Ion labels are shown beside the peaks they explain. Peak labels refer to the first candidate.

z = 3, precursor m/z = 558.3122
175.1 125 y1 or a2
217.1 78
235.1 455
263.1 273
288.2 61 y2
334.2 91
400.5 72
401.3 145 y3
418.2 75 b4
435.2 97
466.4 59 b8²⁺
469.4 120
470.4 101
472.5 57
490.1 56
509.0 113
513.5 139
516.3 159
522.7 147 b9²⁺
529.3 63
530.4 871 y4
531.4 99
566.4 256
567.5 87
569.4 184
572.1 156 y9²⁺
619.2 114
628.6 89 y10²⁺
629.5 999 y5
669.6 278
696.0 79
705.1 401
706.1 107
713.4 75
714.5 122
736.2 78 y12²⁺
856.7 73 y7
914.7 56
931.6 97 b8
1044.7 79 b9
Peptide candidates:
* DSNTLTK[Carbamidomethyl]NIVEILR | 0.70
Measured neutral mass: 1671.915 Da

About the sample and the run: The sample comes from Ovis aries. Sample details: strain: Ile-de-France; material: granulosa cells from preovulatory follicles; fraction: gel band 3. Protein cleavage by trypsin. Spectrometer: LTQ Orbitrap Velos. Fragments were measured at unit resolution, so match them within 0.5 m/z.